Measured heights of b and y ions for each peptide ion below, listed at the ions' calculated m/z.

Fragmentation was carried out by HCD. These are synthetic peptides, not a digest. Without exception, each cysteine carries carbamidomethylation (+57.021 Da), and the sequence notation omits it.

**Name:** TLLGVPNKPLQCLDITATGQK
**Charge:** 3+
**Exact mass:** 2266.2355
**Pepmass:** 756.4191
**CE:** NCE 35
Mass|Abundance|Ion
147.113|0.41|y1
215.139|1.00|b2
275.171|0.09|y2
328.223|0.08|b3
332.193|0.18|y3
385.245|0.23|b4
433.241|0.19|y4
484.313|0.09|b5
504.278|0.18|y5
605.325|0.30|y6
718.409|0.16|y7
722.877|0.09|y13++
786.924|0.11|y14++
833.436|0.22|y8
892.472|0.60|y16++
946.520|0.12|y9
970.517|0.08|y18++
1106.551|0.18|y10
1444.746|0.46|y13

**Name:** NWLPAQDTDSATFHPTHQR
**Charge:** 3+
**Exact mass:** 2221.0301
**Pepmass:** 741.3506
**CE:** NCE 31
Mass|Abundance|Ion
175.119|0.04|y1
301.130|0.49|b2
414.214|0.42|b3
591.294|0.11|y10++
638.337|0.44|y5
699.331|0.04|y12++
756.845|0.03|y13++
775.396|0.16|y6
820.874|0.03|y14++
856.393|0.11|y15++
904.919|1.00|y16++
922.464|0.04|y7
961.461|0.16|y17++
1023.512|0.10|y8
1094.549|0.04|y9
1181.581|0.11|y10

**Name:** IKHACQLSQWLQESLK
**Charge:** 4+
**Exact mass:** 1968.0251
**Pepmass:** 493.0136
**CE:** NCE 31
Mass|Abundance|Ion
127.087|0.02|b3+++
147.113|0.26|y1
242.186|0.08|b2
260.197|0.10|y2
302.669|0.03|y5++
347.229|0.23|y3
359.211|0.04|y6++
369.689|0.04|b6++
418.213|0.04|b10+++
426.231|0.19|b7++
450.282|0.03|b4
469.747|0.16|b8++
476.271|0.29|y4
533.777|0.51|b9++
604.330|1.00|y5
610.313|0.05|b5
619.321|0.03|y15+++
626.816|0.27|b10++
717.414|0.38|y6
738.372|0.11|b6
851.456|0.11|b7
903.493|0.10|y7
938.488|0.07|b8
1066.546|0.19|b9

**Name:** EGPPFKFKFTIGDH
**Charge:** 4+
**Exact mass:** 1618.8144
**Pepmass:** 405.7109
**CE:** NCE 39
Mass|Abundance|Ion
156.077|1.00|y1
187.071|0.01|b2
271.104|0.20|y2
328.125|0.54|y3
360.196|0.01|b9+++
409.214|0.01|y7++
441.209|0.18|y4
446.240|0.01|y11+++
482.748|0.01|y8++
542.257|0.11|y5
546.795|0.02|y9++
620.330|0.01|y10++
668.856|0.01|y11++
689.325|0.08|y6
817.420|0.03|y7
964.489|0.03|y8
1092.584|0.01|y9

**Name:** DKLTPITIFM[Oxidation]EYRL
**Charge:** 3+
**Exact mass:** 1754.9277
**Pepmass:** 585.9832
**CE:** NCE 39
Mass|Abundance|Ion
132.102|0.30|y1
244.129|0.23|b2
278.160|0.12|b5++
288.203|0.25|y2
357.213|0.21|b3
385.226|0.10|b7++
437.710|0.20|y6++
451.266|1.00|y3
458.261|1.00|b4
555.314|0.39|b5
580.309|0.86|y4
668.398|0.32|b6
727.344|0.68|y5
769.445|0.36|b7
874.413|0.79|y6
882.529|0.12|b8
987.497|0.17|y7
1088.544|0.11|y8

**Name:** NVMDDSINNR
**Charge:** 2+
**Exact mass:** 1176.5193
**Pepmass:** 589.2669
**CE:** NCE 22
Mass|Abundance|Ion
175.119|0.03|y1
214.119|0.49|b2
345.159|0.09|b3
403.205|0.07|y3
460.186|0.04|b4
482.711|0.11|y8++
516.289|0.03|y4
532.245|0.05|y9++
575.213|0.02|b5
603.321|0.10|y5
662.245|0.02|b6
718.348|0.08|y6
833.375|0.35|y7
964.415|1.00|y8

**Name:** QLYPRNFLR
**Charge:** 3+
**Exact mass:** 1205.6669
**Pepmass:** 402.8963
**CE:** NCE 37
Mass|Abundance|Ion
175.119|1.00|y1
288.203|0.11|y2
353.211|0.11|y5++
401.738|0.98|y6++
435.271|0.08|y3
483.269|0.45|y7++
539.811|0.13|y8++
549.314|0.23|y4

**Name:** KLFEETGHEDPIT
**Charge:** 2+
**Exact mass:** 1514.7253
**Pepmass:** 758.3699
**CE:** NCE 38
Mass|Abundance|Ion
120.066|0.08|y1
233.150|0.10|y2
242.186|0.32|b2
330.202|0.35|y3
389.255|0.14|b3
445.229|0.04|y4
471.738|0.23|b8++
518.297|0.05|b4
536.259|0.08|b9++
593.772|1.00|b10++
642.299|0.10|b11++
647.340|0.06|b5
711.331|0.05|y6
748.388|0.03|b6
768.352|0.04|y7
805.409|0.18|b7
869.400|0.03|y8
942.468|0.11|b8
998.443|0.02|y9
1071.510|0.07|b9
1127.485|0.04|y10
1186.537|0.20|b10
1274.554|0.02|y11

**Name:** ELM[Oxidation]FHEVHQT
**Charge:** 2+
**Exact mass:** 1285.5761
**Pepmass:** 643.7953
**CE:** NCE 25
Mass|Abundance|Ion
120.066|0.01|y1
243.134|0.08|b2
248.124|0.31|y2
375.680|0.01|y6++
385.183|0.28|y3
390.169|0.17|b3
449.214|0.03|y7++
484.251|0.14|y4
520.237|0.23|b8++
522.732|0.32|y8++
537.238|0.02|b4
579.274|0.16|y9++
584.266|1.00|b9++
613.294|0.20|y5
674.297|0.10|b5
750.353|0.27|y6
803.339|0.13|b6
897.421|0.27|y7
902.408|0.25|b7
1039.467|0.44|b8
1044.457|0.10|y8

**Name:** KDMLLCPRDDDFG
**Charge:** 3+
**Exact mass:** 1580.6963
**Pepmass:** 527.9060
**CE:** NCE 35
Mass|Abundance|Ion
223.108|0.17|y2
244.129|0.22|b2
375.170|0.10|b3
488.254|0.18|b4
507.765|0.01|b8++
565.278|0.02|b9++
601.338|0.17|b5
622.792|0.06|b10++
680.305|1.00|b11++
753.839|0.02|b12++
821.342|0.07|y7
981.373|0.01|y8

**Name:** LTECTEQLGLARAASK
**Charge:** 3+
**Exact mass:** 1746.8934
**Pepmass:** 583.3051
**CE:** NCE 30
Mass|Abundance|Ion
147.113|0.24|y1
215.139|0.36|b2
234.145|0.08|y2
387.235|0.09|y8++
443.777|0.05|y9++
507.806|0.08|y10++
572.328|0.14|y11++
603.357|0.09|y6
622.852|0.36|y12++
702.867|0.85|y13++
767.388|1.00|y14++
773.463|0.22|y8
817.912|0.65|y15++
886.547|0.07|y9
1014.605|0.07|y10

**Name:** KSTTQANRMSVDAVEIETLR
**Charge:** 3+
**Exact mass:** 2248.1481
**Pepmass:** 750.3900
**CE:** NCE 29
Mass|Abundance|Ion
175.119|0.72|y1
288.203|0.14|y2
389.251|0.12|y3
518.293|0.09|y4
553.275|0.17|b10++
631.377|0.23|y5
660.322|0.24|b12++
695.841|0.13|b13++
731.368|0.12|b7
745.375|0.51|b14++
760.420|0.37|y6
816.922|0.10|y14++
852.441|0.20|y15++
859.488|0.23|y7
916.470|0.28|y16++
930.525|0.28|y8
966.994|0.26|y17++
1017.518|0.65|y18++
1018.510|0.34|b9
1045.552|0.19|y9
1061.034|1.00|y19++

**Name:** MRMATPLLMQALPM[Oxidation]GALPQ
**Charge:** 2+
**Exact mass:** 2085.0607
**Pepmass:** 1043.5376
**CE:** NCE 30
Mass|Abundance|Ion
147.076|0.12|y1
244.129|1.00|y2
288.149|0.01|b2
357.213|0.11|y3
419.189|0.01|b3
490.226|0.02|b4
523.271|0.02|b9++
587.301|0.04|b10++
591.274|0.09|b5
622.819|0.09|b11++
632.307|0.01|y6
679.361|0.02|b12++
727.888|0.01|b13++
729.360|0.21|y7
801.405|0.04|b14++
801.411|0.04|b7
829.916|0.02|b15++
842.444|0.02|y8
865.435|0.05|b16++
913.481|0.02|y9
914.495|0.09|b8
1045.536|0.07|b9
1173.594|0.05|b10
1244.631|0.08|b11
1357.715|0.48|b12
1601.803|0.01|b14
1658.825|0.01|b15
1729.862|0.02|b16
1842.946|0.09|b17

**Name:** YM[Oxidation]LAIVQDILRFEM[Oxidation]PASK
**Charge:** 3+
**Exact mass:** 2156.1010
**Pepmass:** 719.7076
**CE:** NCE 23
Mass|Abundance|Ion
311.106|0.56|b2
402.235|0.01|y4
424.190|0.18|b3
491.245|0.02|y8++
495.227|0.14|b4
604.329|0.04|y10++
608.311|0.11|b5
661.842|0.01|y11++
707.380|0.04|b6
725.872|0.09|y12++
775.406|0.37|y13++
831.948|0.33|y14++
835.438|0.08|b7
867.466|0.52|y15++
924.008|1.00|y16++
950.465|0.01|b8
997.526|0.02|y17++